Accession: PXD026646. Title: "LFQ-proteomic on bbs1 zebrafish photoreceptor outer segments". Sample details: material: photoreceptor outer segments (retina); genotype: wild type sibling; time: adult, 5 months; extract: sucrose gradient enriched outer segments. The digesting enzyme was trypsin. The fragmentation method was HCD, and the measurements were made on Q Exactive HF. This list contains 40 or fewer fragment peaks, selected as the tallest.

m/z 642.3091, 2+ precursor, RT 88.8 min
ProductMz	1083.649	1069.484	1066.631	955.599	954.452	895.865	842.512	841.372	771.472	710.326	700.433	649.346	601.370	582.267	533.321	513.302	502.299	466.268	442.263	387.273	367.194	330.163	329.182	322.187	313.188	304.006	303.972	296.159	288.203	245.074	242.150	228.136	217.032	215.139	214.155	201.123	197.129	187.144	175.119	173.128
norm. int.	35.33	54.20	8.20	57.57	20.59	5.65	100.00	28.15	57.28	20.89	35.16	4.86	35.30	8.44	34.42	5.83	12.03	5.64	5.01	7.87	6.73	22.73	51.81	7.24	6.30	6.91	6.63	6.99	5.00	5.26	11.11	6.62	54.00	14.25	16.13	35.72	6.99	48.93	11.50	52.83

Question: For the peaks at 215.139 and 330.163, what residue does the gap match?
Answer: The residue mass of aspartate (D) is 115.027, which matches the gap of 115.024.

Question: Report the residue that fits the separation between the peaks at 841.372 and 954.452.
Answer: The peaks are 113.080 apart, matching leucine or isoleucine (L/I) with residue mass 113.084.

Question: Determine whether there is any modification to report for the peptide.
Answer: No reportable modification.

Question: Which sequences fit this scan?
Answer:
* TLDLMQMEFR 0.99

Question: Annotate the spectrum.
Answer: 175.119 y1; 187.144 a2; 197.129 b2-H2O; 215.139 b2; 322.187 y2; 330.163 b3; 582.267 y4; 710.326 y5; 841.372 y6; 954.452 y7; 1069.484 y8

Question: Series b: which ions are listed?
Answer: b2 and b3.

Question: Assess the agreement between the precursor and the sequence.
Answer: The m/z calculates to 642.3098, so the error is -1.0 ppm.